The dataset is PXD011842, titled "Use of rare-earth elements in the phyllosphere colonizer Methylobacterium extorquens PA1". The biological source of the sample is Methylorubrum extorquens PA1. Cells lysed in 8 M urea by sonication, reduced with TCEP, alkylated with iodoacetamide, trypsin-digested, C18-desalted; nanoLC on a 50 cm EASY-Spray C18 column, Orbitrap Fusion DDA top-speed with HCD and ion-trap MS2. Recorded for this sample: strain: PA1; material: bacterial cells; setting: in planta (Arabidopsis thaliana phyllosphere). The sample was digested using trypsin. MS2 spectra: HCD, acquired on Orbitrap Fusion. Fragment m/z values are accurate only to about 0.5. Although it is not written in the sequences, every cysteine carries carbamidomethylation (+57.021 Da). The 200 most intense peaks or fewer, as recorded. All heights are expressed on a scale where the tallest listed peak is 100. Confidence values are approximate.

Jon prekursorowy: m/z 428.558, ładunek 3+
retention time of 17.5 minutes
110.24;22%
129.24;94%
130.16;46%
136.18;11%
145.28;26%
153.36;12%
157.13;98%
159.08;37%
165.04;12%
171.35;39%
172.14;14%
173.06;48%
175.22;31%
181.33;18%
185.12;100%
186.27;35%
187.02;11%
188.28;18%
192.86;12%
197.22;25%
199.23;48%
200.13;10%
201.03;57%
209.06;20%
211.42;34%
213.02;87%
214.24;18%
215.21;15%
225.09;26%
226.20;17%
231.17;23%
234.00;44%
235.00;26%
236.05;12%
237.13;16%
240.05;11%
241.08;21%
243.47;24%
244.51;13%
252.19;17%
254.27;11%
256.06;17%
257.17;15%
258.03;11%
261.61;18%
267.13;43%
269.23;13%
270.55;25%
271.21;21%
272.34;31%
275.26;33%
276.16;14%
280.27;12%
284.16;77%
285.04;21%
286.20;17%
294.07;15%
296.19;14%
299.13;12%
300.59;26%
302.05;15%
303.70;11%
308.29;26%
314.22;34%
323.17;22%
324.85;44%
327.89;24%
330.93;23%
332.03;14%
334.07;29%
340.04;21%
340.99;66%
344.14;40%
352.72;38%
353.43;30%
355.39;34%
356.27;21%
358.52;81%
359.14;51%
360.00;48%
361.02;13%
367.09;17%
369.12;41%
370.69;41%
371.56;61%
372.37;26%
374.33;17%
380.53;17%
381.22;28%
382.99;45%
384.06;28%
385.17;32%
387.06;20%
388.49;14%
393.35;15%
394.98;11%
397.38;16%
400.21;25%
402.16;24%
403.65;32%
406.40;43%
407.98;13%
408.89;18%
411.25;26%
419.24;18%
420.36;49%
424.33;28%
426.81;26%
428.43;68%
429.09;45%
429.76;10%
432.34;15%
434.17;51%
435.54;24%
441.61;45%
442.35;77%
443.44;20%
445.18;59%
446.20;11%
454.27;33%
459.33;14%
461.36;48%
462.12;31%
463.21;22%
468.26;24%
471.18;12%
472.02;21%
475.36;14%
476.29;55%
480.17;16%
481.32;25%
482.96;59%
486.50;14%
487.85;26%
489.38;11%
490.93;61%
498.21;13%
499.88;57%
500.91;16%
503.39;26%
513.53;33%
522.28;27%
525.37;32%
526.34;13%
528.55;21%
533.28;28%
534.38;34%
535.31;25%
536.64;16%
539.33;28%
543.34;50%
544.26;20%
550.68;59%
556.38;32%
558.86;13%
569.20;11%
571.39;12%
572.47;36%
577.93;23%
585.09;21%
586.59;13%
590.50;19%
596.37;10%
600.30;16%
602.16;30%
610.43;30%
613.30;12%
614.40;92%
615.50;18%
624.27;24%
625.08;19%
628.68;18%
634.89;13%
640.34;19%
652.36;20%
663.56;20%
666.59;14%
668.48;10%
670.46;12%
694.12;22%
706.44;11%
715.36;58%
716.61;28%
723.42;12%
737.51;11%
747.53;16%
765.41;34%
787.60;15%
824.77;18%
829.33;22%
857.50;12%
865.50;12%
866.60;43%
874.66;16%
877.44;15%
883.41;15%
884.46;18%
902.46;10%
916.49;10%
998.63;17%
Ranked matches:
1. LATPDATATAHSK 99%
Molecular formula: C54H90N16O20; Monoisotopic mass: 1282.6517 Da; Bond coverage: 8 of 12; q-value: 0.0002; Protein: Iron-sulfur cluster assembly scaffold protein (BK022_22255, A0A1S1NWB3); Protein positions: 23-35; Organism: Methylorubrum extorquens; Neutral mass: 1282.652 Da; Order not fixed by the main ion series: L1-A2, P4-D5, A10-H11, S12-K13
Peak annotations: 110.24 [H immonium], 157.13 [a2], 185.12 [b2], 234.00 [y2], 358.52 [y7^2], 442.35 [y4], 443.44 [y4 isotope], 498.21 [b5], 499.88 [y10^2], 543.34 [y5], 544.26 [y5 isotope], 550.68 [y11^2], 614.40 [y6], 615.50 [y6 isotope], 670.46 [b7], 715.36 [y7], 998.63 [y10]